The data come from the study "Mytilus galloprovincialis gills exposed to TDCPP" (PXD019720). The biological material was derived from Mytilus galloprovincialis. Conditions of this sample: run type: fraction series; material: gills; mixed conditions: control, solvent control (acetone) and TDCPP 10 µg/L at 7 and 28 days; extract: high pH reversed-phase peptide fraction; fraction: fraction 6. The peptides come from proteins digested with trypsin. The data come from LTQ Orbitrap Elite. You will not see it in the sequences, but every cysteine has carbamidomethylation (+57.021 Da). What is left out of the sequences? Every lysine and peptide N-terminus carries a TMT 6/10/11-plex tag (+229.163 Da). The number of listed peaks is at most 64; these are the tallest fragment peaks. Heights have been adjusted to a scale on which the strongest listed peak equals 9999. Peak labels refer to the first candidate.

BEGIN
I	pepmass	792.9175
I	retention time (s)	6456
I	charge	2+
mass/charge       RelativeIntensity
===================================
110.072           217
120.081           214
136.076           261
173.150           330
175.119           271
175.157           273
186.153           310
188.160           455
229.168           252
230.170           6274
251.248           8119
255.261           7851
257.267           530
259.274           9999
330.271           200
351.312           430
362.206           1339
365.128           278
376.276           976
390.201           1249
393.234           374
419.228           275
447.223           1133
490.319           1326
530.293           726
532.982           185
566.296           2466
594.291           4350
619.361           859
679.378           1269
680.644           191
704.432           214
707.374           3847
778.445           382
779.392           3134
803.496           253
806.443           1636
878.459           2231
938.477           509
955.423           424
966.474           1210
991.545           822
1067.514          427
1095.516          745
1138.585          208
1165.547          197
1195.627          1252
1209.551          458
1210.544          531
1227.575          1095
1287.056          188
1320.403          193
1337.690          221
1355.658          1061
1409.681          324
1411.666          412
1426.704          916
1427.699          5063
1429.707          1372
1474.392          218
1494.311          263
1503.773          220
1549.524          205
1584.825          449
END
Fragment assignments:
| m/z | ion |
|---|---|
| 120.08 | immonium F |
| 230.17 | whole tag |
| 362.21 | a1 |
| 376.28 | y1 |
| 390.20 | b1 |
| 419.23 | a2 |
| 447.22 | b2 |
| 490.32 | y2 |
| 566.30 | a3 |
| 594.29 | b3 |
| 619.36 | y3 |
| 679.38 | a4 |
| 707.37 | b4 |
| 778.45 | a5 |
| 779.39 | y4 |
| 806.44 | b5 |
| 878.46 | y5 |
| 938.48 | a6 |
| 966.47 | b6 |
| 991.55 | y6 |
| 1095.52 | b7 |
| 1195.63 | y8 |
| 1209.55 | b8 |
| 1210.54 | b8 isotope |
| 1584.83 | precursor |
Call: CGFIVCENK
Probability: 0.99
Modifications: only the fixed ones; Elemental formula: C63[13C]8H115N15[15N]2O19S2; Calculated mass: 1583.8206 Da; Precursor mass error: -0.1 ppm; Intensity explained: 47%; Bonds covered: 8 of 8; Protein: SUEL-type lectin domain-containing protein (MGAL_10B065918, A0A8B6CG91); Protein's organism: Mytilus galloprovincialis; Specificity: one end was not made by the enzyme